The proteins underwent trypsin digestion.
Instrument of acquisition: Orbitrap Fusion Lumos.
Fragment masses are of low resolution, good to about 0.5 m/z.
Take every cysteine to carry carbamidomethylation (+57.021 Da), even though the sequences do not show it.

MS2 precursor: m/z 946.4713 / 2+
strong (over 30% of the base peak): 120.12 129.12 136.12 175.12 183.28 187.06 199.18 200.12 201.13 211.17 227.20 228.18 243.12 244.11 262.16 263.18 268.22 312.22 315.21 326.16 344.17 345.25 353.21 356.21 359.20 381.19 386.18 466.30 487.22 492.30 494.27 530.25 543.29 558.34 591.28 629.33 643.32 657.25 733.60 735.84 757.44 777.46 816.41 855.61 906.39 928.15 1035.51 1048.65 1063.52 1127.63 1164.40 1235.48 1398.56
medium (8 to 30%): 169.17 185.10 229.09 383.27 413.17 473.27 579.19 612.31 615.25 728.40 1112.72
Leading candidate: MAGVQQISNGGGGRM[Oxidation]TRR
Conf.: probable, 90%
Error: +0.8 ppm | Explained intensity: 12% | Backbone bonds with an ion: 6 of 17 | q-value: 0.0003
Fragment assignments: {"175.12": "y1 or a2", "1164.40": "y11", "906.39": "y8", "359.20": "b4", "487.22": "b5", "615.25": "b6", "473.27": "y9-H2O^2+", "185.10": "b2-H2O", "728.40": "b7", "579.19": "y4"}